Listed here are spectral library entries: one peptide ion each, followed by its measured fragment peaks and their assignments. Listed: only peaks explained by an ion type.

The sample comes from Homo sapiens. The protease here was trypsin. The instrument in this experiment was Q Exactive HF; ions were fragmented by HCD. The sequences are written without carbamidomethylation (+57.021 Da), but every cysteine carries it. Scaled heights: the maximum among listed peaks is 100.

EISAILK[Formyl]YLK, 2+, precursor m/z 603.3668
• 84.082  19 immonium K-NH3
• 86.097  100 immonium L/I
• 102.056  20 a1
• 129.103  27 y1-H2O
• 130.087  21 y1-NH3
• 147.114  53 y1
• 215.140  73 a2
• 243.134  23 b2
• 312.159  13 b3-H2O
• 383.193  9 b4-H2O
• 423.255  11 y3
• 579.346  20 y4
• 692.438  32 y5
• 805.521  18 y6
• 963.600  33 y8
Certainty: 90%